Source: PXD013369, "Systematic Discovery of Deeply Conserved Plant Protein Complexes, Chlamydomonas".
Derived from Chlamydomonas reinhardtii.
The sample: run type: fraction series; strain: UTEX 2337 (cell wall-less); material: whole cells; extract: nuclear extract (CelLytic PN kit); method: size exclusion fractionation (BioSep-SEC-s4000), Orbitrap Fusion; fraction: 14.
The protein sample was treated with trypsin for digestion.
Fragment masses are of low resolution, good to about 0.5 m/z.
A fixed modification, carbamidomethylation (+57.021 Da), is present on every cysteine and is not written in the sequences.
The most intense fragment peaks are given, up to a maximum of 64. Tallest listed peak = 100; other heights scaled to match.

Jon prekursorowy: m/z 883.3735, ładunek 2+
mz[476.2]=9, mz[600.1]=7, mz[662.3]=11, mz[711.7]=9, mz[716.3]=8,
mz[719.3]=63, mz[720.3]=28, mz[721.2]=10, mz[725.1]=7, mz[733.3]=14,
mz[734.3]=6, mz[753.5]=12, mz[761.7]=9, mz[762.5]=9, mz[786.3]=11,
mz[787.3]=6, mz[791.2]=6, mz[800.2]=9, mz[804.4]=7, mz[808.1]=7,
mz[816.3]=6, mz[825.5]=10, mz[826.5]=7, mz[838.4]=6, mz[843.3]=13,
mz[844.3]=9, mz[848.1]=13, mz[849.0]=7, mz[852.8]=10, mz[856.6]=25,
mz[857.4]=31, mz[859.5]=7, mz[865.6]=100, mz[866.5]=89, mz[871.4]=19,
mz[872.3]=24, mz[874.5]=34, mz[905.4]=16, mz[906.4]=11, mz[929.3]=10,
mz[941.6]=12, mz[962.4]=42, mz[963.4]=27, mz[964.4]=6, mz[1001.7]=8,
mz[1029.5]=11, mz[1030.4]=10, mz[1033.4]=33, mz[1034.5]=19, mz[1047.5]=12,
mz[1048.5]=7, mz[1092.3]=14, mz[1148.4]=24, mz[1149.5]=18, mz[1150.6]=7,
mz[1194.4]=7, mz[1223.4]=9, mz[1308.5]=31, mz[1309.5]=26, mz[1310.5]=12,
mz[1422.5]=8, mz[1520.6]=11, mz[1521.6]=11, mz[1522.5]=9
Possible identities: {"WGTLCDAGWGWDDAR": 0.99}
Mods: only the fixed ones | Formula: C78H104N22O24S | Calculated mass: 1764.7315 Da | Precursor error: +0.6 ppm | Explained intensity: 49% | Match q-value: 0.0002 | From protein: SRCR domain-containing protein (CHLRE_01g042300v5, A0A2K3E7I0) | Species: Chlamydomonas reinhardtii | Order taken from the database: W1-G2, T3-L4, A14-R15
Peak annotations: y4 (476.2), y5 (662.3), y6 (719.3), y7 (905.4), y8 (962.4), y9 (1033.4), y10 (1148.4), y11 (1308.5), y13^2 (761.7), b6 (733.3), b7 (804.4), b9 (1047.5), b13 (1520.6), b5-18 (600.1), b7-18 (786.3), b8-18 (843.3), b9-18 (1029.5), p-18^2 (874.5), y6+i (720.3), b6+i (734.3), b8-18+i (844.3), y7+i (906.4), y8+i (963.4), y9+i (1034.5), b9+i (1048.5), y10+i (1149.5), y11+i (1309.5), b13+i (1521.6)